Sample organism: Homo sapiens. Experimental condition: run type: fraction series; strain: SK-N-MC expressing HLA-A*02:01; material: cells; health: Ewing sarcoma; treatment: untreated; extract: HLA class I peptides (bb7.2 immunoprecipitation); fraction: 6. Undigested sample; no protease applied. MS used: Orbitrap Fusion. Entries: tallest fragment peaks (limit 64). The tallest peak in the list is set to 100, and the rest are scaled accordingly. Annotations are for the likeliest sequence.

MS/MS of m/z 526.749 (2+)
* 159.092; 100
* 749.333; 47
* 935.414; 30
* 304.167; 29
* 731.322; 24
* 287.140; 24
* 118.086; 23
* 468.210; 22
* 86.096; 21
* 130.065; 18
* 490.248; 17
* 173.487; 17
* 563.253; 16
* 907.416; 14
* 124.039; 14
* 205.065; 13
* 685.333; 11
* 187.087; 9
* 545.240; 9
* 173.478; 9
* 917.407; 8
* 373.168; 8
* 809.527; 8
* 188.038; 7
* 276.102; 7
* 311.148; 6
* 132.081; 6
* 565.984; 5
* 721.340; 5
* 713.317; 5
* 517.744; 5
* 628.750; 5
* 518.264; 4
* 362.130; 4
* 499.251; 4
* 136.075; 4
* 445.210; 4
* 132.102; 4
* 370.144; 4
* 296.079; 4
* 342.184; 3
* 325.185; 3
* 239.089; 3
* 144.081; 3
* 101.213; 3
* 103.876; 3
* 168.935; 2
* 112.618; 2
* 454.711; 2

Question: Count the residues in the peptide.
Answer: Residue count: 9.

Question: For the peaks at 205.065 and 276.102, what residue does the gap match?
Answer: Between the peaks lies a gap of 71.037, matching alanine (A), for which the residue mass is 71.037.

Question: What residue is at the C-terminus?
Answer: Valine (V).

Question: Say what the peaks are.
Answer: {"y1": 118.086, "y2": 304.167, "y3": 490.248, "b2": 205.065, "b3": 276.102, "b6": 563.253, "b7": 749.333, "b8": 935.414, "b6-CH4SO": 499.251, "b6-H2O": 545.240, "b7-CH4SO": 685.333, "b7-H2O": 731.322, "b8-H2O": 917.407, "a7": 721.340, "a8": 907.416, "precursor-H2O(2+)": 517.744, "int WW": 373.168, "imm L/I": 86.096, "imm W": 159.092}

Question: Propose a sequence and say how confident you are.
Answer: GM[+15.9949]ASSIWWV
How sure: probable
Lower-ranked matches: GM[+15.9949]ASSLWWV [outside chance]
The I/L forms fit the peaks equally well.

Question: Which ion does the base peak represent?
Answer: m/z 159.092 is due to imm W, that is, the immonium ion of tryptophan.